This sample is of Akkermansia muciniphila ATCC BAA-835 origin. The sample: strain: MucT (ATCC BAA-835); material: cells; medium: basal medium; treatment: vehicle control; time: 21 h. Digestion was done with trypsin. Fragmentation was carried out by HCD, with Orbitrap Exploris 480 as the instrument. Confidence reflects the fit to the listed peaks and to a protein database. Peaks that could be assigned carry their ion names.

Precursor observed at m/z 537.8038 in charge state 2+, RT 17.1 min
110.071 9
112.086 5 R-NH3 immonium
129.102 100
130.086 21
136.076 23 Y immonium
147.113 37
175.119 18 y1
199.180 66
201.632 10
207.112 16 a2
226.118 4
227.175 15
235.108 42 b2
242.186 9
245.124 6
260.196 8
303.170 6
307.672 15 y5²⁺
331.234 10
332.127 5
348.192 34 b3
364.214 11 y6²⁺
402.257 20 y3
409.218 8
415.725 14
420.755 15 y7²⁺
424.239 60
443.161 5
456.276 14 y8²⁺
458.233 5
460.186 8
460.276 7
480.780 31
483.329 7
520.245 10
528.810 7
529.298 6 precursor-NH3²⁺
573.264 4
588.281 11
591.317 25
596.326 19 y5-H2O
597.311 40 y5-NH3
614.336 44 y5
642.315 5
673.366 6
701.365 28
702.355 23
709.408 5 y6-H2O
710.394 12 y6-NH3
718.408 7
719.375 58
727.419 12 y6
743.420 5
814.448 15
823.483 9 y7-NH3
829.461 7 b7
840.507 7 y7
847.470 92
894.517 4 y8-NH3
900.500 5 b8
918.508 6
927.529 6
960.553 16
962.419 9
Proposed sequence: YAIIPDRAR (fairly high)
Mods: none | Elemental formula: C48H79N15O13 | Calculated monoisotopic mass: 1073.5982 Da | Mass error: -4.8 ppm | Intensity explained: 33% | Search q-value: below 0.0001 | Protein match: UDP-N-acetylmuramoyl-L-alanyl-D-glutamate--2,6-diaminopimelate ligase (murE, B2UPL3) | Position in protein: 437-445